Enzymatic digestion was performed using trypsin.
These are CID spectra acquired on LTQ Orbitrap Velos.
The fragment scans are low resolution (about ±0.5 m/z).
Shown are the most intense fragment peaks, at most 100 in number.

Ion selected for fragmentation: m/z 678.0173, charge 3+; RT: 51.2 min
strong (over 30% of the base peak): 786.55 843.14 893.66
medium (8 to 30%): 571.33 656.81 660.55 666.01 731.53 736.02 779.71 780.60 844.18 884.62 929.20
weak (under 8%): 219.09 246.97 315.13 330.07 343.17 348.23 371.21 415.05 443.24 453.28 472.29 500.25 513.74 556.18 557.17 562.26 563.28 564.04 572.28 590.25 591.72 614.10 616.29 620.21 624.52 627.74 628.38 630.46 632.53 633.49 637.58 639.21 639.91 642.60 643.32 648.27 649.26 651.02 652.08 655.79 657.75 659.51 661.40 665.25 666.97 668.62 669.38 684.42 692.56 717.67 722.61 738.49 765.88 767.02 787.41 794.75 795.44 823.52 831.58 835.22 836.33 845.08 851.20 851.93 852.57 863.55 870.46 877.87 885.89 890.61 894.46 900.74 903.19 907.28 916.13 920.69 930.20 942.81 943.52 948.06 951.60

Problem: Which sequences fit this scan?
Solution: M(+15.99)VTITSEEVRDAIAEPVR
How sure: very high, 99%
Other contenders: n/a

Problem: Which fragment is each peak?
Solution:
219.09  a2
246.97  b2
371.21  y3
443.24  b4-H2O
500.25  y4
513.74  y9++
562.26  b5
563.28  y10++
571.33  y5
572.28  y5 iso1
666.01  b12-H2O++
684.42  y6
731.53  b13++
736.02  y13++
767.02  b14++
786.55  y14++
831.58  b15++
843.14  y15++
870.46  y8
884.62  y16-H2O++
893.66  y16++
929.20  b17++

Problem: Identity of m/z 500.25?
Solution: The ion y4 accounts for m/z 500.25: the last 4 residues (EPVR), charge 1+.

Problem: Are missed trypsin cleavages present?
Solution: Missed after R10; count 1.